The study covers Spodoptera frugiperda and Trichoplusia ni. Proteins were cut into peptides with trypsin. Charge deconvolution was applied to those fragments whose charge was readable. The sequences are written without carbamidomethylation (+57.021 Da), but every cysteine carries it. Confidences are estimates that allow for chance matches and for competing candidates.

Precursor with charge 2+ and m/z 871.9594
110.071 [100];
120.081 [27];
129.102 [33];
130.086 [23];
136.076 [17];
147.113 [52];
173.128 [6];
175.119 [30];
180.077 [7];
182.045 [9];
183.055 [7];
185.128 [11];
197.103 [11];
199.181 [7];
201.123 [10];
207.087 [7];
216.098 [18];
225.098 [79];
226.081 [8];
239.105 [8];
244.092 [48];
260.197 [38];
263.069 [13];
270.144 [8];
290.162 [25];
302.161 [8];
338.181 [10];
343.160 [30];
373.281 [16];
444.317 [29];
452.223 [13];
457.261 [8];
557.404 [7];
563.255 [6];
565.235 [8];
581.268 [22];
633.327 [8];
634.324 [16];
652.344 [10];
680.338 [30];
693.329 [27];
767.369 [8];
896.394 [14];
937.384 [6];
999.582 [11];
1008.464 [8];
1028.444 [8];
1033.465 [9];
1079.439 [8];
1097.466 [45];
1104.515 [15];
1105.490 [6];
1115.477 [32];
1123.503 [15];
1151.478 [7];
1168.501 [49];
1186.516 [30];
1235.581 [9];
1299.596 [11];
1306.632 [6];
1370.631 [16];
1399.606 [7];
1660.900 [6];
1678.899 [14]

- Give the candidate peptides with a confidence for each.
  HSLNEVSM(+15.99)NSAIALIK, probability 0.99

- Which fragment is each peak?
  147.113 y1
260.197 y2
373.281 y3
444.317 y4
557.404 y5
225.098 b2
338.181 b3
452.223 b4
581.268 b5
680.338 b6
767.369 b7
1028.444 b9
1115.477 b10
1186.516 b11
1299.596 b12
1370.631 b13
129.102 y1-H2O
130.086 y1-NH3
999.582 y10-CH4SO
207.087 b2-H2O
563.255 b5-H2O
896.394 b8-H2O
1097.466 b10-H2O
1168.501 b11-H2O
1306.632 b13-CH4SO
197.103 a2
652.344 a6
173.128 int(SL-CO)
185.128 int(AI)
201.123 int(SL)
216.098 int(NE-CO)
226.081 int(NE-H2O)
244.092 int(NE)
343.160 int(NEV)
110.071 imm. H

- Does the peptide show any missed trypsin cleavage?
  No missed cleavages.

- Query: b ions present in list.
  b2, b3, b4, b5, b6, b7, b9, b10, b11, b12 and b13.

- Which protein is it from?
  Ribonuclease (SFRICE_011862, A0A2H1V6R2, Spodoptera frugiperda), residues 122 to 137 (shared; other genes: 1).

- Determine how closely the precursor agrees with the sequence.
  We calculate m/z 871.9589, so the error is +0.6 ppm.